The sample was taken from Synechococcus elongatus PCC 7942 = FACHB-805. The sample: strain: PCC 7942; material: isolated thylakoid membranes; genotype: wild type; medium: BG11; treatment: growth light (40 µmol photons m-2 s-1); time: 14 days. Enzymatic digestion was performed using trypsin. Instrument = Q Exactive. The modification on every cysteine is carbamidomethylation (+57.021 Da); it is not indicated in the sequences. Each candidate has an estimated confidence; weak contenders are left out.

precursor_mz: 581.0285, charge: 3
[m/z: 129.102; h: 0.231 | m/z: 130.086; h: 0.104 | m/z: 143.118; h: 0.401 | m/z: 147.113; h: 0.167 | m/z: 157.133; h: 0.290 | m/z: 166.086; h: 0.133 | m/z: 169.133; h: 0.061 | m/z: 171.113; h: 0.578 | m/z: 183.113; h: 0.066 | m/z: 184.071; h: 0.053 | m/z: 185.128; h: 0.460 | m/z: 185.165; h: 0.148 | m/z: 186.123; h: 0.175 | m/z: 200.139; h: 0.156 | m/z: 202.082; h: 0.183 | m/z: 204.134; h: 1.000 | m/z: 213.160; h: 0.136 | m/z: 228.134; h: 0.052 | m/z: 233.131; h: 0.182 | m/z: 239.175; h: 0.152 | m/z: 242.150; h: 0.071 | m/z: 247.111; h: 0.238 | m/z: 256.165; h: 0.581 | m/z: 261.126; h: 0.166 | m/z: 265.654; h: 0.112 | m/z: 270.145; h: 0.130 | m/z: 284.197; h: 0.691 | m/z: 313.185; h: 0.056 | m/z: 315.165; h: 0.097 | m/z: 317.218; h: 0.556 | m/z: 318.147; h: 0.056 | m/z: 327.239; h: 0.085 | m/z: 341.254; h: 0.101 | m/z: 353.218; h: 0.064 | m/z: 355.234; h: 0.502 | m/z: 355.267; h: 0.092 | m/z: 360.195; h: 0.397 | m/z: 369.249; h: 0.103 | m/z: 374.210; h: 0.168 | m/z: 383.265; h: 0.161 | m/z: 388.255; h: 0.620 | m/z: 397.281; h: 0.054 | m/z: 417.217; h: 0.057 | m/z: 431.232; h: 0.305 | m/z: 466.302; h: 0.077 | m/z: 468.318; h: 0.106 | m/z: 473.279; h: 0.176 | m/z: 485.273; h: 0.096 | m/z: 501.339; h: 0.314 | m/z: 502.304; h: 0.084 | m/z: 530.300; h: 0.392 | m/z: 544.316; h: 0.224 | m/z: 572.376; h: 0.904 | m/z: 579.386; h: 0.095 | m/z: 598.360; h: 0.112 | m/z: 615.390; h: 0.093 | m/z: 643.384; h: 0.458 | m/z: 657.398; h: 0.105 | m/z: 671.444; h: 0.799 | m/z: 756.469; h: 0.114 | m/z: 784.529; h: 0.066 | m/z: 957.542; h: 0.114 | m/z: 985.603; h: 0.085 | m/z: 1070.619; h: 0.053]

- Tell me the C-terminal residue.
  It is lysine (K).

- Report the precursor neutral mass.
  That works out to 1740.064 Da: (m/z − 1.00728) × 3.

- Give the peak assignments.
  147.113 = y1 +K, 204.134 = y2 +G, 317.218 = y3 +I, 388.255 = y4 +A, 501.339 = y5 +I, 572.376 = y6 +A, 671.444 = y7 +V, 784.529 = y8 +I, 985.603 = y10 +SN, 171.113 = b2 +VA, 284.197 = b3 +L, 383.265 = b4 +V, 530.300 = b5 +M(+15.99), 643.384 = b6 +I, 756.469 = b7 +L, 957.542 = b9 +SN, 1070.619 = b10 +I, 129.102 = y1-H2O, 130.086 = y1-NH3, 186.123 = y2-H2O, 466.302 = b5-CH4SO, 579.386 = b6-CH4SO, 143.118 = a2, 355.267 = a4, 502.304 = a5, 615.390 = a6, 157.133 = AL-CO internal, 184.071 = SN-H2O internal, 185.128 = AL internal, 185.165 = LV-CO internal, 200.139 = NI-CO internal, 202.082 = SN internal, 213.160 = LV internal, 228.134 = NI internal, 233.131 = M(+15.99)I-CO internal, 242.150 = AIG internal, 247.111 = VM(+15.99) internal, 256.165 = AIA internal, 261.126 = M(+15.99)I internal, 315.165 = LSN internal, 355.234 = VAIA internal, 360.195 = LVM(+15.99) internal, 369.249 = AIAI internal, 374.210 = M(+15.99)IL internal, 397.281 = IVAI internal, 431.232 = ALVM(+15.99) internal, 473.279 = LVM(+15.99)I internal

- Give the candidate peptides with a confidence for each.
  VALVM(+15.99)ILSNIVAIAIGK
Assignment confidence: 0.99

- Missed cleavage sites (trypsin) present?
  Missed sites: 0.

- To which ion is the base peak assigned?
  m/z 204.134 is identified as y2, representing the last 2 residues (GK), charge 1+.

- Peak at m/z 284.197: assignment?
  The ion b3 accounts for m/z 284.197: the first 3 residues (VAL), charge 1+.

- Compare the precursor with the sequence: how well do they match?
  We calculate m/z 581.0267, so the error is +3.1 ppm.